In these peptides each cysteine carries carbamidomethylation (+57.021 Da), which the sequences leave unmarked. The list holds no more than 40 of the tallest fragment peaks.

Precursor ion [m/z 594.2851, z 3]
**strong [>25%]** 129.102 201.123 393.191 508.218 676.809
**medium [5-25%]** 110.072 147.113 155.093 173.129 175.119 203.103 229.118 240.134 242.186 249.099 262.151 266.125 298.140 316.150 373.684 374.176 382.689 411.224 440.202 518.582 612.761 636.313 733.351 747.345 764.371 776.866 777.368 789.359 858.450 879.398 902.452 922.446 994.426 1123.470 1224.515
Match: DLSLKTEDDQKDMSR 0.99
Mods: none | Chemical formula: C71H121N21O30S | Explained intensity: 73% | Bonds covered: 13 of 14 | Source protein: Zinc finger and BTB domain-containing protein 21 (ZBTB21, Q9ULJ3) | Position in protein: 465-479 | Measured neutral mass: 1779.833 Da
Fragment assignments:
175.119 y1
201.123 a2
229.118 b2
242.186 int LK
262.151 y2
298.140 b3-H2O
316.150 b3
373.684 y6-H2O++
374.176 y6-NH3++
382.689 y6++
393.191 y3
411.224 b4-H2O
440.202 y7++
508.218 y4
612.761 y10++
636.313 y5
676.809 y11++
733.351 y12++
747.345 y6-NH3
764.371 y6
776.866 y13++
777.368 y13++ isotope
879.398 y7
902.452 b8
994.426 y8
1123.470 y9
1224.515 y10

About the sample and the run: The sample: material: SDS-PAGE gel band of immunoprecipitate; treatment: immunoprecipitation with monoclonal antibody; extract: antibody pull-down, in-gel digest. Protease: trypsin. Spectra were acquired by HCD fragmentation.